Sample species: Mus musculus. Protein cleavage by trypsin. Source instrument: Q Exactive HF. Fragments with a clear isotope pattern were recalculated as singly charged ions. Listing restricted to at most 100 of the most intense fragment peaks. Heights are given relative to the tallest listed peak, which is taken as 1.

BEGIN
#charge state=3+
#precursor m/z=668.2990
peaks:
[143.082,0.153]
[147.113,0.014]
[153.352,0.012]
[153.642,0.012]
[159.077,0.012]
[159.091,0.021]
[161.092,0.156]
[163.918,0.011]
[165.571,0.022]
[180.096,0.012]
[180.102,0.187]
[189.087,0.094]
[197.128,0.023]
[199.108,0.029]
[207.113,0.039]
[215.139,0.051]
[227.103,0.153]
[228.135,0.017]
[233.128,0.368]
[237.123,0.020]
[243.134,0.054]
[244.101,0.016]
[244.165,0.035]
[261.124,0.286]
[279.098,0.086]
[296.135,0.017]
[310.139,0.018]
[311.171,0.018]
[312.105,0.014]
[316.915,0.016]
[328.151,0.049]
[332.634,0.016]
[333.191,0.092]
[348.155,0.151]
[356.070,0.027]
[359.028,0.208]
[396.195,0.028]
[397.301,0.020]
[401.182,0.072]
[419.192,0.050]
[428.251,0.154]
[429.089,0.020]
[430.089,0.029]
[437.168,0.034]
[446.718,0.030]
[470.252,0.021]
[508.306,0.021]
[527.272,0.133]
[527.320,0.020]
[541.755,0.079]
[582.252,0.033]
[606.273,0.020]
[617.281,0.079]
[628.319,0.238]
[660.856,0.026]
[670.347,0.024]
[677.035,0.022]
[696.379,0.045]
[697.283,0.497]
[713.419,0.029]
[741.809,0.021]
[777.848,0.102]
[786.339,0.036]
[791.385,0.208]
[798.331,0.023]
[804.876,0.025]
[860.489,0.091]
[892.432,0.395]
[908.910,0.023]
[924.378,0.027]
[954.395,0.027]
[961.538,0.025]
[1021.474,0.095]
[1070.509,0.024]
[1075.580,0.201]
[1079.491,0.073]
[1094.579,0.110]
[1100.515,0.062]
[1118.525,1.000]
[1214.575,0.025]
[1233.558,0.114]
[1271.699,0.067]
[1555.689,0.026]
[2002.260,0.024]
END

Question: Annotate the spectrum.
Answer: 147.113: y(1) | 159.077: SA internal | 159.091: imm(W) | 161.092: a(2) | 189.087: b(2) | 199.108: TP internal | 227.103: PE internal | 233.128: PY-CO internal | 261.124: PY internal | 279.098: YD internal | 296.135: TGH internal | 310.139: PET-H2O internal | 328.151: PET internal | 333.191: y(2) | 348.155: PYS internal | 396.195: y(6)++ | 419.192: PYSA internal | 437.168: SAYD internal | 446.718: y(7)++ | 470.252: y(3) | 527.272: y(4) | 582.252: PYSAY internal | 617.281: y(10)++ | 628.319: y(5) | 697.283: PYSAYD internal | 777.848: y(13)++ | 791.385: y(6) | 892.432: y(7) | 1021.474: y(8) | 1100.515: y(9)-H2O | 1118.525: y(9) | 1233.558: y(10)

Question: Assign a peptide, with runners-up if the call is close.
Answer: {"STPYSAYDPETYTGHWK": 0.99}

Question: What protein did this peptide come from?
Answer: tRNA (uracil-5-)-methyltransferase homolog A (Trmt2a, Q8BNV1), residues 288 to 304.

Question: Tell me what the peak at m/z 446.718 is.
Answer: Peak m/z 446.718 -> y(7)++: the last 7 residues (TYTGHWK), charge 2+.

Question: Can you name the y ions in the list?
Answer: y1, y2, y3, y4, y5, y6, y7, y8, y9, y10 and y13.

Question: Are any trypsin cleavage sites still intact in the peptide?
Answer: No, none.